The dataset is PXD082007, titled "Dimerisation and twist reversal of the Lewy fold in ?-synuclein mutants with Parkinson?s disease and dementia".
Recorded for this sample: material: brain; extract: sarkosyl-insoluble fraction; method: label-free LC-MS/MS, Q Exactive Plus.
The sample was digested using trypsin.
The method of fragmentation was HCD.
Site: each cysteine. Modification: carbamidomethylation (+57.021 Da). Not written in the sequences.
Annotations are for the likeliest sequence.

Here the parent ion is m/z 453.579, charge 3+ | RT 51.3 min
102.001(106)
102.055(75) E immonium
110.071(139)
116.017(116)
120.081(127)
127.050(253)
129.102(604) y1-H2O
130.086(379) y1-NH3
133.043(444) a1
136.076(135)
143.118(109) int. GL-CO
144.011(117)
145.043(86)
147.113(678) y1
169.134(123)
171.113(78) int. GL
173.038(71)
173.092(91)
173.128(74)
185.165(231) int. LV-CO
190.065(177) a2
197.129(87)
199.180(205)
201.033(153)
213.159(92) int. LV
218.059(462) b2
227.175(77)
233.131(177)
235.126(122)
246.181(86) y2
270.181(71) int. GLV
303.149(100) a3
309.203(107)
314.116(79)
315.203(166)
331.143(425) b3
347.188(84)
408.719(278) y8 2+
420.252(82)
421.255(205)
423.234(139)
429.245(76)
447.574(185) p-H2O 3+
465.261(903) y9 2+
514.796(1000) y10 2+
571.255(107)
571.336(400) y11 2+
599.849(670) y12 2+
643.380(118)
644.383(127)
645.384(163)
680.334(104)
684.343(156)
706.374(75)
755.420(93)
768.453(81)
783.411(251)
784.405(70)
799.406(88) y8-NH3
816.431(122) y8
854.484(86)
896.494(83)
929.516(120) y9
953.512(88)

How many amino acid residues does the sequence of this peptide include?
It has 13 residues.

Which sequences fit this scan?
CGLVIGRGGENVK
Estimated probability: 0.99

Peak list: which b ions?
b2 and b3.

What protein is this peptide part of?
Far upstream element-binding protein 2 (KHSRP, Q92945), residues 436 to 448.